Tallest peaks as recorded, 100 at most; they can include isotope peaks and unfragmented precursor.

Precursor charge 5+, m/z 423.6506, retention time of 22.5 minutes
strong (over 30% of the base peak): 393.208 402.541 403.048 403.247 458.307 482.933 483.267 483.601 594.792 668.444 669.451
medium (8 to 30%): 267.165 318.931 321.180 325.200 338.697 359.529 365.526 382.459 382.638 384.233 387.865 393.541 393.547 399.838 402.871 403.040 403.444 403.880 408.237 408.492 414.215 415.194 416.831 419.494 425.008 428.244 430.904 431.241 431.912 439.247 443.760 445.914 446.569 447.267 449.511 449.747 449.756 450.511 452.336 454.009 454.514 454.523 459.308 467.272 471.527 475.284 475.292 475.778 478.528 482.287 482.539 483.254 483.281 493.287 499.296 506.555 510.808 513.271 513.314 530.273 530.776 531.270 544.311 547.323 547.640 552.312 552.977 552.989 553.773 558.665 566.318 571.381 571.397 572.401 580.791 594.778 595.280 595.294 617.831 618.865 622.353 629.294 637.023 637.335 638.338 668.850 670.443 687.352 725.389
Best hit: YRRTVDREELKPIRLLG
Reliability: 90%
Modified residues: none | Calculated monoisotopic mass: 2113.2120 Da | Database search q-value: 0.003 | Protein: Carnitine O-palmitoyltransferase 1, liver isoform (Cpt1a, P97742) | Location: 282-298 | Taxon: Mus musculus
Fragment annotation:
mz,ion
402.541,b9+++
483.267,b11+++ M+1
594.792,b9-NH3++
668.444,y6
483.601,b11+++ M+2
482.933,b11+++
669.451,y6 M+1
458.307,y4
359.529,b8+++
571.397,y5
530.776,b8-NH3++ M+1
402.871,b9+++ M+1
530.273,b8-NH3++
552.977,b13+++
595.294,b9-NH3++ M+1
459.308,y4 M+1
572.401,y5 M+1
415.194,int. REE
338.697,b5++
513.314,y13+++

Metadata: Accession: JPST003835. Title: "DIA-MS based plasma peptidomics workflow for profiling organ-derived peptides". Sample organism: Mus musculus. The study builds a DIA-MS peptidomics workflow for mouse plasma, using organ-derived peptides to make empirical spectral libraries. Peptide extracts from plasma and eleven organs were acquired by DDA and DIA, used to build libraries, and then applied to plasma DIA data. The samples were not digested with a protease. Acquisition was done on timsTOF HT.